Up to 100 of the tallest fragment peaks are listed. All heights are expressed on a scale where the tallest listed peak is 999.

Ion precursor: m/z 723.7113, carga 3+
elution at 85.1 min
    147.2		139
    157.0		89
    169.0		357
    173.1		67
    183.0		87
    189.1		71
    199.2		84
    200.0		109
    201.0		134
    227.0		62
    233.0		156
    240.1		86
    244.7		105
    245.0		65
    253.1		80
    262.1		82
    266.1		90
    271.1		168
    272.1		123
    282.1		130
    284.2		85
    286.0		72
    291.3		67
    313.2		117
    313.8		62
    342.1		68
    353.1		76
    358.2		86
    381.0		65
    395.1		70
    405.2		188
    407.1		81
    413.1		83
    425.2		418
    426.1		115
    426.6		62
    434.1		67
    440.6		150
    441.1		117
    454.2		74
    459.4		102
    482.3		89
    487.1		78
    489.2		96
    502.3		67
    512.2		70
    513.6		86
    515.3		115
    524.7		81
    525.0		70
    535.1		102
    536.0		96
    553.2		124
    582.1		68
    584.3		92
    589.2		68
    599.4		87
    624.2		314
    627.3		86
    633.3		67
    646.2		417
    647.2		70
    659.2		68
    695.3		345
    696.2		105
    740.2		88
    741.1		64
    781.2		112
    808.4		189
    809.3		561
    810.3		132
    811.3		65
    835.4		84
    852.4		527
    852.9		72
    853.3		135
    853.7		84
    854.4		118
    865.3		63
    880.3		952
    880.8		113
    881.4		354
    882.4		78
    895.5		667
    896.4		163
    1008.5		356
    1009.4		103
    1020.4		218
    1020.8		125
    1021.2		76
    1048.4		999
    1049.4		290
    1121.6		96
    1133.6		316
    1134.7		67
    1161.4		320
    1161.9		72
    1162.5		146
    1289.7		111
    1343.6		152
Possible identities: {"RNPFMYAPAILSLAAQYDK": "99%"}
Mods: none; Molecular formula: C100H153N25O27S; Monoisotopic mass: 2168.1088 Da; Error: +1.5 ppm; Bonds covered: 16 of 18; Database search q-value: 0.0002
Ion assignments: 147.2 -> y1, 245.0 -> y2-NH3, 253.1 -> b2-H2O, 262.1 -> y2, 271.1 -> b2, 425.2 -> y3, 426.1 -> y3 isotope, 440.6 -> b7++, 489.2 -> b8++, 515.3 -> b4, 524.7 -> b9++, 553.2 -> y4, 624.2 -> y5, 646.2 -> b5, 647.2 -> b5 isotope, 695.3 -> y6, 696.2 -> y6 isotope, 808.4 -> y7, 809.3 -> b6, 810.3 -> b6 isotope, 852.4 -> a7, 880.3 -> b7, 895.5 -> y8, 896.4 -> y8 isotope, 1008.5 -> y9, 1009.4 -> y9 isotope, 1048.4 -> b9, 1049.4 -> b9 isotope, 1121.6 -> y10, 1161.4 -> b10, 1289.7 -> y12

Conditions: The proteins underwent trypsin digestion. The experiment used HCD for fragmentation. The fragment scans are low resolution (about ±0.5 m/z).